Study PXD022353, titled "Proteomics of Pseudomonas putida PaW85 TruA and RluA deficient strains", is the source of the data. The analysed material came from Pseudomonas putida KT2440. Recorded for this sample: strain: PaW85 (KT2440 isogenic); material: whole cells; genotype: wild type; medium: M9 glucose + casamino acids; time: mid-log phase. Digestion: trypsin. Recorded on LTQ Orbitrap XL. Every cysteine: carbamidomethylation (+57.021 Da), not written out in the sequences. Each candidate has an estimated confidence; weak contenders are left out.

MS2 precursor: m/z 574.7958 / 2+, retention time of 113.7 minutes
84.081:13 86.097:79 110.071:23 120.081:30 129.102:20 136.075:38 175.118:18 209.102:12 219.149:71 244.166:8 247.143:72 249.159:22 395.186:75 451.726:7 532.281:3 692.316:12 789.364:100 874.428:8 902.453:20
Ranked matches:
  FVLPCANATR - almost certain, 99%
PTMs: only the fixed ones
Elemental formula: C50H81N15O14S
Theoretical neutral mass: 1147.5808 Da
Mass error: -3.3 ppm
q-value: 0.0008
Protein: Lipid-A-disaccharide synthase (lpxB, Q88MG7)
Residues: 224-233
Measured neutral mass: 1147.577 Da
Order not fixed by the main ion series: F1-V2, A6-T9
Annotation: 86.097 -> imm(L/I); 120.081 -> imm(F); 175.118 -> y1+; 219.149 -> a2+; 247.143 -> b2+; 395.186 -> y7++; 451.726 -> y8++; 532.281 -> y5+; 692.316 -> y6+; 789.364 -> y7+; 902.453 -> y8+